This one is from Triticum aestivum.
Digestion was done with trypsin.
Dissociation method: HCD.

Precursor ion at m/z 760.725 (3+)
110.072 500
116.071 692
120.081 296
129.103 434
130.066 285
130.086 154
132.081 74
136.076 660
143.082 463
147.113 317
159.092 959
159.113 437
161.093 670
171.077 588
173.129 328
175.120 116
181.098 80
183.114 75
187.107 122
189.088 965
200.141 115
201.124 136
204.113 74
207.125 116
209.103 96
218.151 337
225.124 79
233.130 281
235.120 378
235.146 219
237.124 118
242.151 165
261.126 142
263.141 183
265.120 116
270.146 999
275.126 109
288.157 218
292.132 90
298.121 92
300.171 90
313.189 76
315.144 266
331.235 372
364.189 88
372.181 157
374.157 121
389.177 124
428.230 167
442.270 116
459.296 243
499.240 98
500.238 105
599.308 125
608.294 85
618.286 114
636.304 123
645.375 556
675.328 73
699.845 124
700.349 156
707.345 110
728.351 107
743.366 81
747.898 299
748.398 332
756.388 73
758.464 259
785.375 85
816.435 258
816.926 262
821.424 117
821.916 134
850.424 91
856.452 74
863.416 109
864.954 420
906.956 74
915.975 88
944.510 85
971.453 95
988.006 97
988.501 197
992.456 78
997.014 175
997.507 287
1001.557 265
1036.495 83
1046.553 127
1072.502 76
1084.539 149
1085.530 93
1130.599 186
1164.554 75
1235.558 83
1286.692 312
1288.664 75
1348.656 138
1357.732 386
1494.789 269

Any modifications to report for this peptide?
No, nothing to report.

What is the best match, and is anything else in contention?
STVYTPHHAGVEGWIWQLAK
Confidence: firm, 99%

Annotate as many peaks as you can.
y(1) (147.113) | y(2) (218.151) | y(3) (331.235) | y(4) (459.296) | y(5) (645.375) | y(6) (758.464) | y(8) (1001.557) | y(9) (1130.599) | y(11) (1286.692) | y(12) (1357.732) | y(13) (1494.789) | y(13)^2 (747.898) | y(14)^2 (816.435) | y(15)^2 (864.954) | y(17)^2 (997.014) | y(18)^2 (1046.553) | b(2) (189.088) | b(3) (288.157) | y(1)-18 (129.103) | y(1)-17 (130.086) | y(2)-18 (200.141) | y(2)-17 (201.124) | y(4)-17 (442.270) | y(16)-17^2 (906.956) | y(17)-18^2 (988.006) | y(17)-17^2 (988.501) | b(2)-18 (171.077) | b(3)-18 (270.146) | a(2) (161.093) | internal-PH-28 (207.125) | internal-HA (209.103) | internal-PH (235.120) | internal-VY-28 (235.146) | internal-YT-28 (237.124) | internal-QL (242.151) | internal-VY (263.141) | internal-YT (265.120) | internal-HH (275.126) | internal-WI (300.171) | internal-QLA (313.189) | internal-WQ (315.144) | internal-TVY (364.189) | internal-PHH (372.181) | internal-IWQ (428.230) | internal-PHHAG (500.238) | internal-PHHAGV (599.308) | immonium H (110.072) | immonium Y (136.076) | immonium W (159.092) | y(13)^2 M+1 (748.398) | y(17)^2 M+1 (997.507)